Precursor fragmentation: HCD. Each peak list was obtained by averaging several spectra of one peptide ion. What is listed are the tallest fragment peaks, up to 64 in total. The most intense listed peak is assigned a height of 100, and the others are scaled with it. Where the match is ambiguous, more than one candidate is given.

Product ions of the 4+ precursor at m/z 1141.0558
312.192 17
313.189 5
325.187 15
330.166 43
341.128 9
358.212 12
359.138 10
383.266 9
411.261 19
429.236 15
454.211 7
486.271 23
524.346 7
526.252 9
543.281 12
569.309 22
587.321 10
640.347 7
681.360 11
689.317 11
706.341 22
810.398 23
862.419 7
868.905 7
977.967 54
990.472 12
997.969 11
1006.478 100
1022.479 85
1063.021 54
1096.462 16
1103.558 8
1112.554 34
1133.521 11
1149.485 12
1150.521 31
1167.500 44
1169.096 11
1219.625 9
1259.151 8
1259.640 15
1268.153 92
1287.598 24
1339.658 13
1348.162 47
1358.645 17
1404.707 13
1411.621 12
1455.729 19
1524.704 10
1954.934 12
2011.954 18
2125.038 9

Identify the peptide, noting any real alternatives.
#1 TEVVNYC[Carbamidomethyl]TEAPFIQTLC[Carbamidomethyl]PTLVLGPGSINQAHQPDEYLETR (99%)

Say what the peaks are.
312.192 int PTL
313.189 int VVN
325.187 int LGPG
330.166 b3
341.128 int C[Carbamidomethyl]PT-H2O
358.212 int PFI
359.138 int C[Carbamidomethyl]PT
383.266 int LVLG
411.261 int PTLV
429.236 b4
454.211 y7-H2O 2+
486.271 int PFIQ
524.346 int PTLVL
526.252 b5-NH3
543.281 b5
587.321 int PFIQT
681.360 y5
689.317 b6-NH3
706.341 b6
810.398 y6
977.967 y17 2+
997.969 y18-NH3 2+
1006.478 y18 2+
1022.479 y8
1063.021 y19 2+
1096.462 b9
1103.558 y20-H2O 2+
1112.554 y20 2+
1133.521 y9-NH3
1149.485 b10-H2O
1167.500 b10
1169.096 y21 2+
1219.625 y22 2+
1259.151 y23-H2O 2+
1259.640 y23-NH3 2+
1268.153 y23 2+
1287.598 y10
1339.658 y24-NH3 2+
1348.162 y24 2+
1358.645 y11
1404.707 y25 2+
1411.621 b12
1524.704 b13
1954.934 y17
2011.954 y18
2125.038 y19

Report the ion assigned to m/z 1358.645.
The ion y11 gives the peak at m/z 1358.645; it corresponds to the last 11 residues (AHQPDEYLETR), charge 1+.

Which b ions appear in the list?
b3, b4, b5, b6, b9, b10, b12 and b13.

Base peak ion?
m/z 1006.478 corresponds to y18 2+, i.e. the last 18 residues (GPGSINQAHQPDEYLETR), charge 2+.

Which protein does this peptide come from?
Acetylornithine deacetylase (argE, P23908), residues 325 to 364.